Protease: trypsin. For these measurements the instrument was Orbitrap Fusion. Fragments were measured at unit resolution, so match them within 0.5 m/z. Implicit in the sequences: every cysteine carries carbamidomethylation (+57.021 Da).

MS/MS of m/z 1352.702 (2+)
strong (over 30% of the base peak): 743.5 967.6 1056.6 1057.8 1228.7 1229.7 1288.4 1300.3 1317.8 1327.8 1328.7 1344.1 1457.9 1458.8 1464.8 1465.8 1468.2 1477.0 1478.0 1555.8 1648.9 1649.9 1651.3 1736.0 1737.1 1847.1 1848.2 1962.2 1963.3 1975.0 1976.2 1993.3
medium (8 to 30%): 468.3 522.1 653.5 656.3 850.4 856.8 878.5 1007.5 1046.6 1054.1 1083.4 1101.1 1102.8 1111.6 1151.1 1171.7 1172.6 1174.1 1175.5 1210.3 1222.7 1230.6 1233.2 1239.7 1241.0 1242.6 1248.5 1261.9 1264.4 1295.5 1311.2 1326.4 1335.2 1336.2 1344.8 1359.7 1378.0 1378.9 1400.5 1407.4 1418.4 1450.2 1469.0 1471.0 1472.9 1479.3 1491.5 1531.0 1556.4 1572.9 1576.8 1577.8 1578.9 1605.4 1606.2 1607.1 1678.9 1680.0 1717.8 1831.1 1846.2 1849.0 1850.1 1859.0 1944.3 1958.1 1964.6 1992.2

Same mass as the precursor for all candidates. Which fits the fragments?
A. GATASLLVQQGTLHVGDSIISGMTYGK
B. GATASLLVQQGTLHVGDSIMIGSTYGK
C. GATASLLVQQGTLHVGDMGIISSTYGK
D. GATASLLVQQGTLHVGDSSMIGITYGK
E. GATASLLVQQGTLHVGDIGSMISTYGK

(A)
Matched b and y fragment ions: 21 for A, 19 for B, 16 for C, 16 for D and 16 for E.

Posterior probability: 99%
Annotated peaks:
* 468.3 = y4
* 656.3 = y6
* 743.5 = y7
* 1056.6 = y10
* 1171.7 = y11
* 1228.7 = y12
* 1327.8 = y13
* 1464.8 = y14
* 1577.8 = y15
* 1678.9 = y16
* 1736.0 = y17
* 1992.2 = y19
* 1102.8 = y21++
* 1378.0 = b14
* 1477.0 = b15
* 1648.9 = b17
* 1962.2 = b20
* 1831.1 = b19-H2O
* 1344.1 = precursor-H2O++
* 1057.8 = y10 iso1
* 1229.7 = y12 iso1
* 1328.7 = y13 iso1
* 1465.8 = y14 iso1
* 1478.0 = b15 iso1
* 1578.9 = y15 iso1
* 1680.0 = y16 iso1
* 1737.1 = y17 iso1
* 1963.3 = b20 iso1